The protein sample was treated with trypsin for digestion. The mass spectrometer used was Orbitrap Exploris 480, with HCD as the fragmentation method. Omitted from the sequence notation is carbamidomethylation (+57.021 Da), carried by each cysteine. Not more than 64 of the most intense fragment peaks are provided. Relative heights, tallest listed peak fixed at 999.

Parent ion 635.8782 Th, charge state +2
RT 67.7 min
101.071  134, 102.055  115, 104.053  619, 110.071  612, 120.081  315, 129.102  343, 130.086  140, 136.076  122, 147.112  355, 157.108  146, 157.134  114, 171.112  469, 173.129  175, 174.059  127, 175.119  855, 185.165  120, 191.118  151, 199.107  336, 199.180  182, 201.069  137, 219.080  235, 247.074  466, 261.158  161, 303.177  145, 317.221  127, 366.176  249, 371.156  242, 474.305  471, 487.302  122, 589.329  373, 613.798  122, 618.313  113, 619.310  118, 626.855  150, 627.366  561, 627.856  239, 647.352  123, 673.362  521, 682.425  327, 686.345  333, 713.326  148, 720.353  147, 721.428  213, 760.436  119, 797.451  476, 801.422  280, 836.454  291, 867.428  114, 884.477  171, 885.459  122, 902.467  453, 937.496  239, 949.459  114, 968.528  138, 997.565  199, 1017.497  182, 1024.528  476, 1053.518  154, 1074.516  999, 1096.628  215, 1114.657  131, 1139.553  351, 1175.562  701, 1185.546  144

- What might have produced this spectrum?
  RVVLVDDSIVR, secure, 99%

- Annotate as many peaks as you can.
  175.119 y1 | 474.305 y4 | 589.329 y5 | 1114.657 y10 | 682.425 b6 | 797.451 b7 | 884.477 b8 | 997.565 b9 | 1096.628 b10 | 157.108 y1-H2O | 686.345 y6-H2O | 627.366 parent-NH3 2+
Probable co-eluting peptide: MDSTDYQLAVK (2+), giving 147.112 y1 | 247.074 b2 | 317.221 y3 | 721.428 y6 | 836.454 y7 | 937.496 y8 | 1024.528 y9 | 1139.553 y10